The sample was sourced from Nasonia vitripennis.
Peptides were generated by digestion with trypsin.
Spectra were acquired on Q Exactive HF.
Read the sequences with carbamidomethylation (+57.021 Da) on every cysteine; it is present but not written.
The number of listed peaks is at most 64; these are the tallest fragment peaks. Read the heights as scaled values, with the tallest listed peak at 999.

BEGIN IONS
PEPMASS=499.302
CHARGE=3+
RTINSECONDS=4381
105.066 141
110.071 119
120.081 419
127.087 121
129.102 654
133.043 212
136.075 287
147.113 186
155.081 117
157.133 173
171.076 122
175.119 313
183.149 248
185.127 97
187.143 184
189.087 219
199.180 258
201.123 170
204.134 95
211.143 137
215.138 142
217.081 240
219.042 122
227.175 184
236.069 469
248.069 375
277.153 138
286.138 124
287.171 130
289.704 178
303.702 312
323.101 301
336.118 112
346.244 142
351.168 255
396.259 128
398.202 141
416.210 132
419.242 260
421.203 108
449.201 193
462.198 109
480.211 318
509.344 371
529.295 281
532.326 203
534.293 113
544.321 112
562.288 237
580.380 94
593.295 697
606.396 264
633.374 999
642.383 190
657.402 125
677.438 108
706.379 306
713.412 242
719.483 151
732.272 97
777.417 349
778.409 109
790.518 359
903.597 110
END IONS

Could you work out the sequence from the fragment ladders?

For precursor m/z 499.302 and charge 3+: neutral mass 1494.884 Da.

From the C-terminus, the y series, with water plus one proton (19.018) as its origin:
y1 147.113: +128.095 = K
y2 204.134: +57.021 = G
y3 351.168: +147.034 = M(+15.99)
y4 480.211: +129.043 = E
y5 593.295: +113.084 = L/I
y6 706.379: +113.084 = L/I
y7 777.417: +71.038 = A
From the final y ion to the whole peptide (MH+): 718.47 = an unassigned stretch

b ladder, starting at 1.007 for a proton, read from the N-terminus:
b2 155.081: +154.074 = possibly G + P (order not shown)
b4 396.259: +241.178 = possibly K + L/I (order not shown)
b5 509.344: +113.085 = L/I
b6 606.396: +97.052 = P
b7 719.483: +113.087 = L/I
b8 790.518: +71.035 = A
b9 903.597: +113.079 = L/I

Sequence with mass gaps: [154.074 Da][241.178 Da]LPLALLEM(ox)GK. L = Leu or Ile.

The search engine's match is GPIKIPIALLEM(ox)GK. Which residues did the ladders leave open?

- GP: calculated 154.074, observed 154.074
- IK: calculated 241.179, observed 241.178
Its calculated mass is 1494.884 Da, and the precursor gives 1494.884.

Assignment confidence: very strong
Peaks accounted for: a2 (127.087), y1-H2O (129.102), y1 (147.113), b2 (155.081), y2 (204.134), y3-CH4SO (287.171), b6 2+ (303.702), y3 (351.168), b4 (396.259), y4-CH4SO (416.210), y4-H2O (462.198), y4 (480.211), b5 (509.344), y5-CH4SO (529.295), y5 (593.295), b6 (606.396), y6-CH4SO (642.383), y6 (706.379), b7 (719.483), y7 (777.417), b8 (790.518), b9 (903.597)